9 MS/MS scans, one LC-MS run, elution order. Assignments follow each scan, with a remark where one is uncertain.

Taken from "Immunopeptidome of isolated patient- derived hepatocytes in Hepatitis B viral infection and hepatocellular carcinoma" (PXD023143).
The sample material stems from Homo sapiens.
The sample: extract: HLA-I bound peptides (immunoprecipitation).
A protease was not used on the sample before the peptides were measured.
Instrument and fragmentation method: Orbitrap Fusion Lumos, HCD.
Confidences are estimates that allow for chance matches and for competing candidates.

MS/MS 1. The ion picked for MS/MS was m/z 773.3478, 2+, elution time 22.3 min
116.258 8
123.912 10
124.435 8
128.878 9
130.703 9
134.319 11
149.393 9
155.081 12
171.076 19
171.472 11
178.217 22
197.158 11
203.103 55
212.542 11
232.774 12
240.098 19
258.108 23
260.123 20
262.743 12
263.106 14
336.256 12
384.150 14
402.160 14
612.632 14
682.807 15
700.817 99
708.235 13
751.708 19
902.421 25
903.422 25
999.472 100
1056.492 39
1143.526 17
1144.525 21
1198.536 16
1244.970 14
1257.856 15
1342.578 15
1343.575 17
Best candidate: unidentified

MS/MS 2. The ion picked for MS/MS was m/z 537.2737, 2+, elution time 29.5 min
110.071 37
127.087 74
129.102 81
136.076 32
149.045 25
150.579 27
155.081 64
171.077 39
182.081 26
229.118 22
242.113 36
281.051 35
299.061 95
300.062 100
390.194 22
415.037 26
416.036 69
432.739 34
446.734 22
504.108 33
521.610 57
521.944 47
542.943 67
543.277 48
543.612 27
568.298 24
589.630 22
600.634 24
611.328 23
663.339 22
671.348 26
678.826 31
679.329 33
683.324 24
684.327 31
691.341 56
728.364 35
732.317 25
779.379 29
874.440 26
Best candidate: AQHKGQELY
Confidence: 40%
Other possibilities: other (60%)
Fragment ions:
* 110.071 = imm. H
* 136.076 = imm. Y
* 182.081 = y1
* 390.194 = b7++
* 446.734 = b8++
* 779.379 = b7
* 874.440 = y7

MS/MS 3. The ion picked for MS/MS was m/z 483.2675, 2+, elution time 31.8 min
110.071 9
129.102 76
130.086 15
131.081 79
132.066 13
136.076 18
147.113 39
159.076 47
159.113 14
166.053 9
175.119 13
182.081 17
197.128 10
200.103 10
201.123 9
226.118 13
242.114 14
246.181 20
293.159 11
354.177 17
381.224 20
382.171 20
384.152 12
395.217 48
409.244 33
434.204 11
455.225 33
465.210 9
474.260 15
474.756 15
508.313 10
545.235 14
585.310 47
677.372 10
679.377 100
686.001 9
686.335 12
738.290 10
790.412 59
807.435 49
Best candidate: [Gln->pyro-Glu]-QLRPAQNR
Confidence: 45%
Other possibilities: other (55%)
Fragment ions:
* 175.119 = y1
* 197.128 = a2
* 293.159 = y5++
* 381.224 = b3
* 474.260 = p-H2O++
* 474.756 = p-NH3++
* 585.310 = y5
* 677.372 = b6
Likely also present: SAQGNVYVK, 2+, precursor 483.26. Ions: y1 147.113, b2 159.076, y2 246.181, y3 409.244, y4 508.313, y6 679.377, y7 807.435

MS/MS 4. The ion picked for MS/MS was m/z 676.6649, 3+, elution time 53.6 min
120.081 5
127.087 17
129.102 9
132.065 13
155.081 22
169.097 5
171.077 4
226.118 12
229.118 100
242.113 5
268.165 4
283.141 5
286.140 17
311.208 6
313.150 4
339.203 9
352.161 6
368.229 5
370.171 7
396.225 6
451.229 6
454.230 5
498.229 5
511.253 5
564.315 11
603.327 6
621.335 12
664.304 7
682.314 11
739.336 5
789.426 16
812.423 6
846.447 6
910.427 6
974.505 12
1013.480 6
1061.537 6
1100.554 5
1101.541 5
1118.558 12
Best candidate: unknown

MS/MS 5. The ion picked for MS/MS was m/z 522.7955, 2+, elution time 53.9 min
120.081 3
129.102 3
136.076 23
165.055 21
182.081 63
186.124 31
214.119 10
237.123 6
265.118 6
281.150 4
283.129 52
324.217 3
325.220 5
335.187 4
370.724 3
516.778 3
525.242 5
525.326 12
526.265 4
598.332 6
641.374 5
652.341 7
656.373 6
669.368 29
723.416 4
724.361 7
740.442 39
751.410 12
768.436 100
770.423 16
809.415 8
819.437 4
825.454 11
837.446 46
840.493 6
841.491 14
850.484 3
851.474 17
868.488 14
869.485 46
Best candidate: not identified

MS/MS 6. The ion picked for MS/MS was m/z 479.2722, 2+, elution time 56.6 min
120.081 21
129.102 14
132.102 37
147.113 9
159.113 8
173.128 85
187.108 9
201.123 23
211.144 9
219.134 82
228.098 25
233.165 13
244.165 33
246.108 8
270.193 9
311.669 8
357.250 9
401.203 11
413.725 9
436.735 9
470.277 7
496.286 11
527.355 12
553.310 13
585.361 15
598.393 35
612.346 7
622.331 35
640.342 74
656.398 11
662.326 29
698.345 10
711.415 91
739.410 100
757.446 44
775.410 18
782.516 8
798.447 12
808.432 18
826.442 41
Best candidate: RLPEGSVSL
Confidence: 95%
Other possibilities: none close
Fragment ions:
* 132.102 = y1
* 159.113 = int(SV-CO)
* 187.108 = int(SV)
* 201.123 = y2-H2O
* 211.144 = int(LP)
* 219.134 = y2
* 270.193 = b2
* 311.669 = b6-H2O++
* 413.725 = b8++
* 496.286 = b4
* 553.310 = b5
* 612.346 = a6
* 622.331 = b6-H2O
* 640.342 = b6
* 711.415 = a7
* 739.410 = b7
* 798.447 = a8
* 808.432 = b8-H2O
* 826.442 = b8

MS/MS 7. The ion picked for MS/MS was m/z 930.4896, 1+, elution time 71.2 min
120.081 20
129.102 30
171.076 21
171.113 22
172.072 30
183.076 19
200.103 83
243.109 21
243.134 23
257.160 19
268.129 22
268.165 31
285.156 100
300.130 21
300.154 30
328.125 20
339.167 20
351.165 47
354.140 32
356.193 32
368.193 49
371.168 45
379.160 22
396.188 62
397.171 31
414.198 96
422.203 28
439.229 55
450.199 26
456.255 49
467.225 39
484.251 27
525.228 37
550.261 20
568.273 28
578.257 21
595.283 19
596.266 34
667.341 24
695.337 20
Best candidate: AQNGLEVSL
Confidence: 85%
Other possibilities: other (15%)
Fragment ions:
* 200.103 = b2
* 285.156 = int(NGL)
* 300.130 = int(QNG)
* 300.154 = int(GLE)
* 354.140 = b4-NH3
* 371.168 = b4
* 414.198 = int(NGLE)
* 456.255 = a5
* 467.225 = b5-NH3
* 484.251 = b5
* 595.283 = b6-H2O
* 596.266 = b6-NH3
* 695.337 = b7-NH3

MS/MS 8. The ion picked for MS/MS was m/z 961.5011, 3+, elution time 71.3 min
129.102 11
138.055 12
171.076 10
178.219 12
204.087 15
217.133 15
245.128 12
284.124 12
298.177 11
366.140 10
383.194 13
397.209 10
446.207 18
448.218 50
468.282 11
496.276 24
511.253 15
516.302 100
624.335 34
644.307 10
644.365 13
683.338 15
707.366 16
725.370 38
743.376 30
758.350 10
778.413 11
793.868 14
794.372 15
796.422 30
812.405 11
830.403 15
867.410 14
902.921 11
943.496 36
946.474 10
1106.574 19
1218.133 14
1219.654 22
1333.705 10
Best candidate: no confident match

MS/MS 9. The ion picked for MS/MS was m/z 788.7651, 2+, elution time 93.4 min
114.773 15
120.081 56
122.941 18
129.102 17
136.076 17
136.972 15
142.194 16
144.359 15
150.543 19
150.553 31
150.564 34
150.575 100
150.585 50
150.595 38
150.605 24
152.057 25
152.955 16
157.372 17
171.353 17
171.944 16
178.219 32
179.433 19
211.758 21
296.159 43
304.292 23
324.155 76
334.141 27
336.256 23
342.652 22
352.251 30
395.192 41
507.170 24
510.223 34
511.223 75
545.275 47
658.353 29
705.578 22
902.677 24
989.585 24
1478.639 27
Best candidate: no reliable match